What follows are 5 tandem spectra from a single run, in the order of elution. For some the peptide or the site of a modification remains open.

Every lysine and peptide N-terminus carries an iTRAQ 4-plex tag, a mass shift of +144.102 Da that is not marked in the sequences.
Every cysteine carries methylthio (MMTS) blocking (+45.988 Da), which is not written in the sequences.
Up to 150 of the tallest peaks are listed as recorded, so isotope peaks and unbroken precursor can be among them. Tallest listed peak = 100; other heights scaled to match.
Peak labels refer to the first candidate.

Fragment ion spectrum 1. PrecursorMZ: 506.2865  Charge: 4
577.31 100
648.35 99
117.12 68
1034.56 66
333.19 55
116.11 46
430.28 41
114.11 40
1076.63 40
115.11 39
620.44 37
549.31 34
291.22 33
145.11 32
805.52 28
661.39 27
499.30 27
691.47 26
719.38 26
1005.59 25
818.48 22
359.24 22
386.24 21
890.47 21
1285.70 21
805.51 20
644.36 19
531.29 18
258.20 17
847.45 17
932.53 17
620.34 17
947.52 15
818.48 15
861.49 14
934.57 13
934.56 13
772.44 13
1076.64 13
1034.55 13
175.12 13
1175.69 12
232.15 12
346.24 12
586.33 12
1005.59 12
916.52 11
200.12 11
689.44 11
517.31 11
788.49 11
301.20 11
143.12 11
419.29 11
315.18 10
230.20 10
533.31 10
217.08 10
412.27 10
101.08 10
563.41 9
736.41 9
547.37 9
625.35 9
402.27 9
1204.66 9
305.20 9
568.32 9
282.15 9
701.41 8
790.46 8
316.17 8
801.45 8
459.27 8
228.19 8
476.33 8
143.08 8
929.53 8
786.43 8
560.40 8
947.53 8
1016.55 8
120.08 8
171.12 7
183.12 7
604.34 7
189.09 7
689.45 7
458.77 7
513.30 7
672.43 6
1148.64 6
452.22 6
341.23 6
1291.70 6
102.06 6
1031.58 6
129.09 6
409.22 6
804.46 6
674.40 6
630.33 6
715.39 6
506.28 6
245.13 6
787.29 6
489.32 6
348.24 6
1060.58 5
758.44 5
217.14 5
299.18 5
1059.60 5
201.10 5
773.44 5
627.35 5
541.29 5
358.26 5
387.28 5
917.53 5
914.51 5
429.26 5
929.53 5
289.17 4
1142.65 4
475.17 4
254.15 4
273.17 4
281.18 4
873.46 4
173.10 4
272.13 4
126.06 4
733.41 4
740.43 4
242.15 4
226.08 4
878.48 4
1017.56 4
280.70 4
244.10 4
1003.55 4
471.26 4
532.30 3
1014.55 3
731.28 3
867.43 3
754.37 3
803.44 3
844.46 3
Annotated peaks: 102.06: immonium E; 114.11: reporter; 115.11: reporter; 116.11: reporter; 117.12: reporter; 120.08: immonium F; 145.11: tag ion; 232.15: b1; 242.15: internal VAA; 291.22: y1; 305.20: a2; 315.18: b2-H2O; 333.19: b2; 346.24: y4++; 458.77: y6-H2O++; 459.27: y6-NH3++; 549.31: a4; 563.41: y2; 577.31: b4; 620.44: y3; 630.33: b5-H2O; 648.35: b5; 691.47: y4; 719.38: b6; 788.49: y5-NH3; 805.51: y5; 847.45: b7; 934.56: y6; 1005.59: y7; 1059.60: y8-NH3; 1076.63: y8; 1175.69: y9
Proposed peptide: STPFAAQVAAENAGKK
Match probability: 99%
Precursor mass error: -5.0 ppm
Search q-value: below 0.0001
Source protein: Small ribosomal subunit protein uS11 (rpsK, A0A2W1K8A7)
Location: 60-75
Order not shown by the fragments: P3-F4

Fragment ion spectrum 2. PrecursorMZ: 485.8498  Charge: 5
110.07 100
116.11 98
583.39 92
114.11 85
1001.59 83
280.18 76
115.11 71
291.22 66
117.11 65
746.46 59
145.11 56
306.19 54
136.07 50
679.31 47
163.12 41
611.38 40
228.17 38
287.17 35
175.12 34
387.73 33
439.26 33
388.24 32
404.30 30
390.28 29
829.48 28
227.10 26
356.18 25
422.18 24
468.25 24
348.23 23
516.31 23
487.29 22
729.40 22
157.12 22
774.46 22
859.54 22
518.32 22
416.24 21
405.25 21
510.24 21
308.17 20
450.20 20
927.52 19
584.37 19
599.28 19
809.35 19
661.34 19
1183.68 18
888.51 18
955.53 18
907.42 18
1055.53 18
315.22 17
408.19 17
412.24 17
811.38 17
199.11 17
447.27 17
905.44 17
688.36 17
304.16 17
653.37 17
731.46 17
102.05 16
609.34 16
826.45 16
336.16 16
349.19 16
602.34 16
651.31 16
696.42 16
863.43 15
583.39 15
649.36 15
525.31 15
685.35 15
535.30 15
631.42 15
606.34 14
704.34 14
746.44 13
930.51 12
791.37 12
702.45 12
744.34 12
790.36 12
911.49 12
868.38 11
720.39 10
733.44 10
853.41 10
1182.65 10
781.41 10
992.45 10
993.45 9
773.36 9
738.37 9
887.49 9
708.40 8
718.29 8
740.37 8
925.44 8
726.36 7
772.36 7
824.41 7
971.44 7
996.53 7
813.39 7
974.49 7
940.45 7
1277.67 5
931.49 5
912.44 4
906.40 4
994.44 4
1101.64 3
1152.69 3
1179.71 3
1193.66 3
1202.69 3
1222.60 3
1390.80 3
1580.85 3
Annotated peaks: 102.05: immonium E; 110.07: immonium H; 114.11: reporter; 115.11: reporter; 116.11: reporter; 117.11: reporter; 136.07: immonium Y; 145.11: tag ion; 175.12: y1; 304.16: y2; 306.19: b3++; 387.73: b4++; 450.20: y3-NH3; 583.39: a3; 611.38: b3; 651.31: y16+++; 679.31: y5-CH4SO; 720.39: b11-NH3++; 746.46: a4; 774.46: b4; 1001.59: b6; 1183.68: b8-H2O
Proposed peptide: KGHYLNVTAPSPEEM(ox)YER
Match probability: 85%
Could also be: something else (15%)
Precursor mass error: +5.7 ppm
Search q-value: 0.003
Order not shown by the fragments: K1-G2, L5-N6, V7-Y16

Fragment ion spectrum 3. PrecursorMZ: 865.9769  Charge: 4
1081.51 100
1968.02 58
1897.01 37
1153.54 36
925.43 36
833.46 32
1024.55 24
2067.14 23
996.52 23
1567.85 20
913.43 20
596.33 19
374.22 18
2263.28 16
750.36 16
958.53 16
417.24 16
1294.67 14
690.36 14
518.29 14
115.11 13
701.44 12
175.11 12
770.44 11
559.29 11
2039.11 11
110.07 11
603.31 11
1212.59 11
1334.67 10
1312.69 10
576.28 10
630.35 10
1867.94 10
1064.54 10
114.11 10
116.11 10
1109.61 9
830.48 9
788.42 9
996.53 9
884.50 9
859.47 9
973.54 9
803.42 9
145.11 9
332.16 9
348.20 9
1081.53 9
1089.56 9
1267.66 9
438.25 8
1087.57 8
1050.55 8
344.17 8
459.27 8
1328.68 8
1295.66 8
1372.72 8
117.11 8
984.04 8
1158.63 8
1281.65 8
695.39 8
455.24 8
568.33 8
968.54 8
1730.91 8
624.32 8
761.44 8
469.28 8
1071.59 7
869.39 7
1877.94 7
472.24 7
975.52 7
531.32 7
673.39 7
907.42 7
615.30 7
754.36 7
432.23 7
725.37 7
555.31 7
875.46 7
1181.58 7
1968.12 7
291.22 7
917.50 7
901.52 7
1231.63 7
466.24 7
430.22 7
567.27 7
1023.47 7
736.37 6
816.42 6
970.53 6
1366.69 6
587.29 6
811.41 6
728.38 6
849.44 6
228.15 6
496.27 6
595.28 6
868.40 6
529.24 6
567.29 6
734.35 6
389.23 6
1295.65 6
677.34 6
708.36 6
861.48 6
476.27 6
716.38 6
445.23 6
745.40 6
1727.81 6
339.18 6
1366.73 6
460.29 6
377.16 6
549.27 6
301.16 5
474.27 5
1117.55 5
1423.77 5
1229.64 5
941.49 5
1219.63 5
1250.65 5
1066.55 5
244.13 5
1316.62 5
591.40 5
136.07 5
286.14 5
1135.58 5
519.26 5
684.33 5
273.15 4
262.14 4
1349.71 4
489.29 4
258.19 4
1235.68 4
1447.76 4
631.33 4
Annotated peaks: 114.11: reporter; 115.11: reporter; 116.11: reporter; 117.11: reporter; 136.07: immonium Y; 145.11: tag ion; 332.16: internal PAY; 374.22: y3; 417.24: b5++; 459.27: internal GEK; 555.31: b7++; 750.36: y6; 816.42: b5-NH3; 833.46: b5; 884.50: b12++; 913.43: y7; 975.52: b14-H2O++; 996.52: b6; 1081.51: y9; 1109.61: b7; 1281.65: y11; 1295.66: b9; 1567.85: b10; 1897.01: b13; 2067.14: b15; 2263.28: b17-H2O
Proposed peptide: KTAEDYLGEKVTEAVITVPAYFNDAQR
Match probability: 90%
Precursor mass error: +15.4 ppm
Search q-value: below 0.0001
Source protein: Chaperone protein DnaK (dnaK, B5ENA3)
Location: 125-151
Order not shown by the fragments: K1-D5, G8-E9, V11-T12, A14-V15, T17-V18, P19-A20, F22-D24, A25-R27

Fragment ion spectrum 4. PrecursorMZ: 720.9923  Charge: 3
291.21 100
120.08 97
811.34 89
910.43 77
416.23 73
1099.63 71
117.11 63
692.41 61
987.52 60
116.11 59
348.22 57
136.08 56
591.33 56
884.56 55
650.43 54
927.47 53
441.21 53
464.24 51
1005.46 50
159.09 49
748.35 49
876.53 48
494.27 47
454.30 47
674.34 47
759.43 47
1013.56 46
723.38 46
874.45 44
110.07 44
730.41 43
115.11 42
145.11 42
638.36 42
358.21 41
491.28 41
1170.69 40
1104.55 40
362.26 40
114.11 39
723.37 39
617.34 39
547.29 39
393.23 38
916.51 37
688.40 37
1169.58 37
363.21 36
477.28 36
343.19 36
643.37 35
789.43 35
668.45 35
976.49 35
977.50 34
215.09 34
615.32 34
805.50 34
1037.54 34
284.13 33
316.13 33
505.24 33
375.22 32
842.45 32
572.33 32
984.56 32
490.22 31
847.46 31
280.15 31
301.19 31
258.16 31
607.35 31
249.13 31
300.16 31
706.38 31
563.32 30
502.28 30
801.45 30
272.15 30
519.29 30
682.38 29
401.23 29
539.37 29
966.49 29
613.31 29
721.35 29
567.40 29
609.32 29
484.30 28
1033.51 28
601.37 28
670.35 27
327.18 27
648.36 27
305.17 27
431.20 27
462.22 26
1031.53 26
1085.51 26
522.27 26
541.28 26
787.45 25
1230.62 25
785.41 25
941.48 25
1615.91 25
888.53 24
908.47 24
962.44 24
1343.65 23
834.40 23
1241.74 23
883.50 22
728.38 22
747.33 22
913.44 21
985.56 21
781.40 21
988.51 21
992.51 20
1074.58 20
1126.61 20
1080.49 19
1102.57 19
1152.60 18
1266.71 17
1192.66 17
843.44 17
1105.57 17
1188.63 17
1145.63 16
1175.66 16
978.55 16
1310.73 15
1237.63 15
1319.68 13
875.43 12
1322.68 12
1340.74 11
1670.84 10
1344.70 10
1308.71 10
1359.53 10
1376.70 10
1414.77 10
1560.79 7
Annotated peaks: 110.07: immonium H; 114.11: reporter; 115.11: reporter; 116.11: reporter; 117.11: reporter; 120.08: immonium F; 541.28: y5; 670.35: y6-H2O; 747.33: b6-CH4SO; 811.34: b6; 1005.46: y9; 1104.55: y10
Proposed peptide: M(ox)AALCDVFVMDAFGTAHR
Match probability: 55%
Could also be: something else (45%)

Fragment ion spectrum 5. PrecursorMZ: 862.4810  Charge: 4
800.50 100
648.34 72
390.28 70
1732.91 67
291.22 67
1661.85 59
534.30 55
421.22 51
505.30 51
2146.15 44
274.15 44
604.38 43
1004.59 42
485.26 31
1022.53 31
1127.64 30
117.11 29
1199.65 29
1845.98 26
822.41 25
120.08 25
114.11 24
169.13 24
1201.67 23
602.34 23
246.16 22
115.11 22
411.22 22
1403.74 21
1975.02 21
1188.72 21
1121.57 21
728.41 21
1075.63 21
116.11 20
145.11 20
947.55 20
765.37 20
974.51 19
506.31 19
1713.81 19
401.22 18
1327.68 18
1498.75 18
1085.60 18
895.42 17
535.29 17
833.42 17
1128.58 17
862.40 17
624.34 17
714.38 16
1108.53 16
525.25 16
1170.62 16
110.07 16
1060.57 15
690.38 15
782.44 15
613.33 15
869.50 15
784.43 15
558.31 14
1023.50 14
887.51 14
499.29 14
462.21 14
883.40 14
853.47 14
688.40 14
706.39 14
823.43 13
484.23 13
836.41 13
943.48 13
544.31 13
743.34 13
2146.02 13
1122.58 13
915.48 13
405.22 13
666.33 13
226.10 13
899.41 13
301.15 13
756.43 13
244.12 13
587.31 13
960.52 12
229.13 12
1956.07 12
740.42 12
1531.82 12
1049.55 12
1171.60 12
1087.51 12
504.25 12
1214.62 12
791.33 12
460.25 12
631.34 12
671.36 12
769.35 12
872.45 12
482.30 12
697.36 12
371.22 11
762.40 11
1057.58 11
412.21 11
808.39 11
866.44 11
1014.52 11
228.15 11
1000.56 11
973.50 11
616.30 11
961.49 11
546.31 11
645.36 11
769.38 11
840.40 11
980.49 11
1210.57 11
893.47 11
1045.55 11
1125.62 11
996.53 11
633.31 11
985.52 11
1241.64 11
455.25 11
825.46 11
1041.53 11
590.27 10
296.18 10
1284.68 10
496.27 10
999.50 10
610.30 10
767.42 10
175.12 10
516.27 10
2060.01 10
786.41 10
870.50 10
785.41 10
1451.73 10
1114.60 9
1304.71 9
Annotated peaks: 114.11: reporter; 115.11: reporter; 116.11: reporter; 117.11: reporter; 120.08: immonium F; 246.16: a1; 274.15: b1; 291.22: y1; 390.28: y2; 401.22: internal GFPV; 411.22: internal PVVD; 421.22: b2; 505.30: y3; 506.31: y3 M+1; 534.30: b3; 604.38: y4; 624.34: b8++; 648.34: b4; 728.41: y13-NH3++; 800.50: y6; 822.41: b12-H2O++; 947.55: y7; 1004.59: y8; 1075.63: y9; 1121.57: b18-NH3++; 1188.72: y10; 1241.64: b21-H2O++; 1304.71: b9; 1661.85: b12; 1732.91: b13; 1845.98: b14; 1975.02: b15
Proposed peptide: EFINPTEKGVEEALENGIIAGFPVVDVK
Match probability: 99%
Precursor mass error: +6.9 ppm
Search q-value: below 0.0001
Source protein: Elongation factor G (fusA, B5ELX6)
Location: 543-570
Order not shown by the fragments: P5-K8, V10-E12, N16-I18, P23-V24

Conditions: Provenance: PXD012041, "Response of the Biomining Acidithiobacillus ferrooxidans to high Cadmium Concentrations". Material from Acidithiobacillus ferrooxidans ATCC 53993 was analysed. Experimental condition: strain: ATCC 53993; material: cells; itraq mix: control (114), adapted to 100 mM CdSO4 (115), 60 min shock in 75 mM CdSO4 (116). Proteins were digested with trypsin. The peptides were measured on TripleTOF 5600.